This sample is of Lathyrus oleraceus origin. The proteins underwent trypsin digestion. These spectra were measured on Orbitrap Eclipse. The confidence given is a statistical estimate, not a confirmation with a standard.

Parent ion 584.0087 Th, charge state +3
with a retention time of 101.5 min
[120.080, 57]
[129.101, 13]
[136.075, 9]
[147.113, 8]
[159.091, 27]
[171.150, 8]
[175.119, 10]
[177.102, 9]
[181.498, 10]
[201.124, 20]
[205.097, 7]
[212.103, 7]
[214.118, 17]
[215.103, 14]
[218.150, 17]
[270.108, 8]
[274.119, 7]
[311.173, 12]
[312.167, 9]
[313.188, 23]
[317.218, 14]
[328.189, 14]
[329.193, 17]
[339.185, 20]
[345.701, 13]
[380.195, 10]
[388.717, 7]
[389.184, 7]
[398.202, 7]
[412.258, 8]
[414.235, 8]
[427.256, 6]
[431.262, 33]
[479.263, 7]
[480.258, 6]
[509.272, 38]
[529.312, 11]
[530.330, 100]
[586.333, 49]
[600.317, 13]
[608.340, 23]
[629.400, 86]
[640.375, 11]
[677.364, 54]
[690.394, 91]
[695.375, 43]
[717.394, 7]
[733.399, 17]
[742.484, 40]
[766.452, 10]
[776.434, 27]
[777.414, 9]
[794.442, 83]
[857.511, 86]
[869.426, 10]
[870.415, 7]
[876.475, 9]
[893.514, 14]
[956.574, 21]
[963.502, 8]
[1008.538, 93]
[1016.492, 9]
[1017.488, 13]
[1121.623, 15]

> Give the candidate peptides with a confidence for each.
  VPTPNVSVVDLVVNVAK, 95%

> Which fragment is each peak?
129.101 → y1-H2O
147.113 → y1
201.124 → y2-NH3
212.103 → internal PN
214.118 → internal NV
215.103 → internal VD
218.150 → y2
311.173 → internal PNV
313.188 → internal VVN
317.218 → y3
328.189 → internal VDL
398.202 → internal PNVS
412.258 → internal VVNV
414.235 → y4-NH3
427.256 → internal VVDL
431.262 → y4
509.272 → b5
530.330 → y5
608.340 → b6
629.400 → y6
677.364 → b7-H2O
695.375 → b7
742.484 → y7
766.452 → a8
776.434 → b8-H2O
777.414 → b8-NH3
794.442 → b8
857.511 → y8
876.475 → b9-NH3
893.514 → b9
956.574 → y9
1008.538 → b10
1121.623 → b11
Further peaks fit a co-eluting peptide: KEWGVPGDFFGSLPGR, 3+, precursor 583.63. Ions: y1 175.119, y3 329.193, y5 529.312, y6 586.333, b5 600.317, y7 733.399, b9 1016.492